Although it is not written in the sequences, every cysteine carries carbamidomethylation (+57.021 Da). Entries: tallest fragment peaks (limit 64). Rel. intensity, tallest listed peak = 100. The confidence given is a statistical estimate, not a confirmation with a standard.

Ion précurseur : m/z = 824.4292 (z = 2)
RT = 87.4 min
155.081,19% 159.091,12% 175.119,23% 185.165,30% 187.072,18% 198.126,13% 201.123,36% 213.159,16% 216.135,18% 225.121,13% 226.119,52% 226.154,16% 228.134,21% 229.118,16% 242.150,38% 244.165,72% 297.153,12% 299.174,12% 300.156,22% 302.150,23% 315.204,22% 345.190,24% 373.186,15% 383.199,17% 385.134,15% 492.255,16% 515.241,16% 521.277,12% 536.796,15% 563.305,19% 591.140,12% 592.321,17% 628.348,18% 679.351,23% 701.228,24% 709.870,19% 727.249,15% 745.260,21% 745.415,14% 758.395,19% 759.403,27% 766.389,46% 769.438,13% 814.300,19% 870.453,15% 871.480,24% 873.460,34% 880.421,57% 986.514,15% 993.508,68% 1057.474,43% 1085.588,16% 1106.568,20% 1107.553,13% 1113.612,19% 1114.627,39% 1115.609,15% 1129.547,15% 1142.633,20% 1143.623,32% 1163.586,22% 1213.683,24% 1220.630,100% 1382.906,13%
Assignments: 175.119 (y1); 521.277 (y5); 592.321 (y6); 679.351 (y7); 766.389 (y8); 880.421 (y9); 993.508 (y10); 1220.630 (y13); 187.072 (b2); 300.156 (b3); 228.134 (internal-GGL)
Candidate peptides: {"ADLQGGLLNSSAAGFAR": 0.99}
PTMs: none
Formula: C70H114N22O24
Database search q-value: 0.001
Observed mass: 1646.844 Da
Order not shown by the fragments: A1-D2, G5-L7, A13-A16

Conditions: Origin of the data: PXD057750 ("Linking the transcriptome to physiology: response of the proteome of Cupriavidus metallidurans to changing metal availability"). Organism of origin: Cupriavidus metallidurans CH34. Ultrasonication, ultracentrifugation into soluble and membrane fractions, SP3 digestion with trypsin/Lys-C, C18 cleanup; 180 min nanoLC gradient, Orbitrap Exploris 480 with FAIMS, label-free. Sample details: medium: Tris-buffered mineral salt medium with sodium gluconate. Protein cleavage by trypsin. MS2 spectra: HCD, acquired on Orbitrap Exploris 480.